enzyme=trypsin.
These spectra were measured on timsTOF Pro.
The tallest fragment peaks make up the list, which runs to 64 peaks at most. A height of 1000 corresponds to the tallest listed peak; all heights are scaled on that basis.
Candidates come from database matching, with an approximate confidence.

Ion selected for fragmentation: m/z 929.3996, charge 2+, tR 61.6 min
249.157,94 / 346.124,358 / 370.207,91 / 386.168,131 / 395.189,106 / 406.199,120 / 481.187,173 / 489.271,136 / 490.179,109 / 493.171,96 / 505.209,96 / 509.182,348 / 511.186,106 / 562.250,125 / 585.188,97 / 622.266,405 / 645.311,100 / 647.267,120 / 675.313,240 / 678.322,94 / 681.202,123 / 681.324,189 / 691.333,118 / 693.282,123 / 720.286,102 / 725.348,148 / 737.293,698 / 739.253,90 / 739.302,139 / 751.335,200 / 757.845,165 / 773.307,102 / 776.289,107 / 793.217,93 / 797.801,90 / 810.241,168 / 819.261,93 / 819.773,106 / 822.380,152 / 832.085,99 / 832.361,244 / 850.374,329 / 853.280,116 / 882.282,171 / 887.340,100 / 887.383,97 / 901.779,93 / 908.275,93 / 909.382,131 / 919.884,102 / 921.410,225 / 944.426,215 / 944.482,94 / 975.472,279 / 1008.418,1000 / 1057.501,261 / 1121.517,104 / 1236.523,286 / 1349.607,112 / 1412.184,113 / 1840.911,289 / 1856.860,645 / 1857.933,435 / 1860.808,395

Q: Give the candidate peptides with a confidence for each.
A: TDEYLDLPC[Carbamidomethyl]M[Oxidation]DSLNR [very high, 99%]

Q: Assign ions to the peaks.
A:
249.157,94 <?> / 346.124,358 <b3> / 370.207,91 <?> / 386.168,131 <?> / 395.189,106 <?> / 406.199,120 <?> / 481.187,173 <a4> / 489.271,136 <y4> / 490.179,109 <?> / 493.171,96 <?> / 505.209,96 <?> / 509.182,348 <b4> / 511.186,106 <?> / 562.250,125 <?> / 585.188,97 <?> / 622.266,405 <b5> / 645.311,100 <?> / 647.267,120 <?> / 675.313,240 <y11++> / 678.322,94 <?> / 681.202,123 <?> / 681.324,189 <?> / 691.333,118 <?> / 693.282,123 <?> / 720.286,102 <?> / 725.348,148 <?> / 737.293,698 <b6> / 739.253,90 <?> / 739.302,139 <?> / 751.335,200 <y6> / 757.845,165 <?> / 773.307,102 <?> / 776.289,107 <?> / 793.217,93 <?> / 797.801,90 <?> / 810.241,168 <?> / 819.261,93 <?> / 819.773,106 <?> / 822.380,152 <a7> / 832.085,99 <?> / 832.361,244 <b7-H2O> / 850.374,329 <b7> / 853.280,116 <?> / 882.282,171 <?> / 887.340,100 <?> / 887.383,97 <?> / 901.779,93 <?> / 908.275,93 <?> / 909.382,131 <?> / 919.884,102 <?> / 921.410,225 <?> / 944.426,215 <?> / 944.482,94 <?> / 975.472,279 <?> / 1008.418,1000 <y8> / 1057.501,261 <y9-CH4SO> / 1121.517,104 <?> / 1236.523,286 <y10> / 1349.607,112 <y11> / 1412.184,113 <?> / 1840.911,289 <?> / 1856.860,645 <?> / 1857.933,435 <?> / 1860.808,395 <?>